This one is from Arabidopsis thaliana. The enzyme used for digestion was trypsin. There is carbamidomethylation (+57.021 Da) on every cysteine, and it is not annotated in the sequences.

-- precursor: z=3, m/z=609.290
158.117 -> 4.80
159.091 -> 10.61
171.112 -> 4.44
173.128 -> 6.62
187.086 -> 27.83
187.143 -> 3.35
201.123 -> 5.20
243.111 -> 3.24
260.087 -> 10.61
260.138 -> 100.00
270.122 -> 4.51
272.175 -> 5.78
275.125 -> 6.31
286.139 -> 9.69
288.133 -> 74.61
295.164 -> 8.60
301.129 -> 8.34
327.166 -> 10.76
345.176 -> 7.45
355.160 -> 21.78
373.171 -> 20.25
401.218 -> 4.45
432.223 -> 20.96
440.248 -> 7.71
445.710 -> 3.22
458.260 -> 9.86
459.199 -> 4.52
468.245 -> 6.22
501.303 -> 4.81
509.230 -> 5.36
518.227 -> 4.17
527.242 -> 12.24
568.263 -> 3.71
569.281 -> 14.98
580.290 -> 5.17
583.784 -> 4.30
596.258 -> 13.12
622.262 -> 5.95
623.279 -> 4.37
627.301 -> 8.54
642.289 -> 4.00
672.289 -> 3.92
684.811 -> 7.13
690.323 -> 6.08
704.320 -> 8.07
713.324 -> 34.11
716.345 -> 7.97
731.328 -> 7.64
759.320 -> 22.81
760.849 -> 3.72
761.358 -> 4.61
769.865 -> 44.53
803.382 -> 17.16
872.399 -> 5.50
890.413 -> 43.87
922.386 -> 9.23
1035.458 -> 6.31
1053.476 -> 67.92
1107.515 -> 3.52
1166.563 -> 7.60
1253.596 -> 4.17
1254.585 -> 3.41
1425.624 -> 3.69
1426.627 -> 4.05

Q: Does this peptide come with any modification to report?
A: None to report.

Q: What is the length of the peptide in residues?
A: 15 amino acid residues.

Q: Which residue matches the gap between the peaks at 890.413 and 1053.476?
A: Between the peaks lies a gap of 163.063, matching tyrosine (Y), for which the residue mass is 163.063.

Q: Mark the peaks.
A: 159.091 imm. W; 171.112 int. LG; 173.128 int. SI-CO; 201.123 int. SI; 260.087 int. GDS; 260.138 a2; 270.122 b2-H2O; 275.125 int. HH; 286.139 int. LGD; 288.133 b2; 295.164 y2; 301.129 int. HY; 373.171 int. LGDS; 401.218 b3; 432.223 y3; 445.710 y7++; 459.199 int. SSFH; 527.242 y8++; 569.281 y4; 583.784 y9++; 627.301 y10++; 642.289 b6-H2O; 684.811 y11++; 704.320 y12-H2O++; 713.324 y12++; 716.345 y5; 769.865 y13++; 803.382 y6; 872.399 y7-H2O; 890.413 y7; 1035.458 y8-H2O; 1053.476 y8; 1166.563 y9; 1253.596 y10

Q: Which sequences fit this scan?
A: TWLGDSIYSSFHHYL
Posterior probability: 99%

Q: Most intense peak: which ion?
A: Ion: a2. m/z: 260.138. Corresponds to the first 2 residues (TW), charge 1+, minus CO.

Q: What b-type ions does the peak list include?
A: b2 and b3.

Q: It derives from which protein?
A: (thale cress) hypothetical protein (AT9943_LOCUS23146, A0A7G2FJ62), residues 25 to 39; it is shared, with other genes numbering 4.